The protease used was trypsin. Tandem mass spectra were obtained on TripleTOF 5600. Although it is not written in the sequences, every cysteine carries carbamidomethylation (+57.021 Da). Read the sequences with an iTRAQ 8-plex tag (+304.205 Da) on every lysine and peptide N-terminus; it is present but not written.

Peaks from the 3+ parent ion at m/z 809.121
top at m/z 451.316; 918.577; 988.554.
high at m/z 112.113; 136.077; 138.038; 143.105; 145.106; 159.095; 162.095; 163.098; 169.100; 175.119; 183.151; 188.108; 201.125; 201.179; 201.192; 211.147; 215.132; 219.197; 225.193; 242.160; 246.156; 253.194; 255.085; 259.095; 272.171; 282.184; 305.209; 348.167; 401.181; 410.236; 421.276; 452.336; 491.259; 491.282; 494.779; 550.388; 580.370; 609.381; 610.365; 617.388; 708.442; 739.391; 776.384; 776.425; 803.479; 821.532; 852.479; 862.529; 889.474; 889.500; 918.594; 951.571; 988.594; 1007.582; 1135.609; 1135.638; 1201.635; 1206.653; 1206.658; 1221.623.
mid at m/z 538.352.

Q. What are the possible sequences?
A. ADLGDLVFAEATPIVTGK (0.99)

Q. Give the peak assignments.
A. 451.316 y1, 988.554 b7, 708.442 y4, 1135.638 b8, 889.500 b6, 305.209 intact tag, 610.365 y9++, 918.594 y6, 246.156 y2-NH3++, 609.381 y3, 491.282 b2, 821.532 y5, 1206.658 b9

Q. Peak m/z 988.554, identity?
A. The signal at m/z 988.554 corresponds to b7, namely the first 7 residues (ADLGDLV), charge 1+.

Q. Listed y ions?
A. y1, y3, y4, y5, y6 and y9.

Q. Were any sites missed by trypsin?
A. It has none.